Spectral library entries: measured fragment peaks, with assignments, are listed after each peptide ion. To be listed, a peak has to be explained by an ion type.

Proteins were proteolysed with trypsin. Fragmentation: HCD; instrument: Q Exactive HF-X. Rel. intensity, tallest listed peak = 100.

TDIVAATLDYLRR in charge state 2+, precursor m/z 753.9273
136.077 ... 9 = Imm-Y
175.121 ... 100 = y1
217.084 ... 15 = b2
330.170 ... 36 = b3
429.238 ... 11 = b4
500.276 ... 9 = b5
571.313 ... 9 = b6
589.345 ... 11 = y10^2
607.375 ... 44 = y4
645.888 ... 87 = y11^2
744.922 ... 15 = precursor-18^2
919.504 ... 10 = y7-17
990.552 ... 11 = y8-17
1061.587 ... 17 = y9-17
1078.602 ... 11 = y9
Assignment confidence: confident

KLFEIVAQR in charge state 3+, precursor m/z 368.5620
102.057 ... 8 = Imm-E
120.082 ... 44 = Imm-F
175.121 ... 30 = y1
303.181 ... 15 = y2
374.219 ... 100 = y3
390.208 ... 10 = int LFE
473.289 ... 44 = y4
500.292 ... 8 = b4-18
518.305 ... 21 = b4
603.395 ... 10 = a5
631.388 ... 22 = b5
Assignment confidence: confident